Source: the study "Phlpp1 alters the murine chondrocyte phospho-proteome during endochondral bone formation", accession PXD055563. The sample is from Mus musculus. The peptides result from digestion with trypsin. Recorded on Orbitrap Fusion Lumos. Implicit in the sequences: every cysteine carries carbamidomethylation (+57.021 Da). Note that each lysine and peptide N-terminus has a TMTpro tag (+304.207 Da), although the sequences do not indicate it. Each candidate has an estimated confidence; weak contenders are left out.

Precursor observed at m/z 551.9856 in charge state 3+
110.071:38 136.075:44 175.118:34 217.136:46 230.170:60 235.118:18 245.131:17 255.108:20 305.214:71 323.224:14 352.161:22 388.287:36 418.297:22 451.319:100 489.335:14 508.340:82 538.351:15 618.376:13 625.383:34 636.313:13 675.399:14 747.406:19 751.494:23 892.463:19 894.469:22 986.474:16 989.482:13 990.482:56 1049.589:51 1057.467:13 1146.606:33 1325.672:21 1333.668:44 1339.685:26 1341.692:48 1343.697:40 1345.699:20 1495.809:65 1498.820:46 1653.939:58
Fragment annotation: 451.319 -> y1, 508.340 -> y2, 418.297 -> b1, 489.335 -> b2, 618.376 -> b3, 675.399 -> b4, 1146.606 -> b8, 1653.939 -> p, 305.214 -> intact tag
Best hit: LAEGAERDGK
Confidence: 99%
Modifications: only the fixed ones
Molecular formula: C58[13C]14H122N16[15N]4O23
Monoisotopic mass: 1652.9343 Da
Error: +0.4 ppm
Explained intensity: 30%
Bond coverage: 6 of 9
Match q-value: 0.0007
Organism: Mus musculus
Observed mass: 1652.935 Da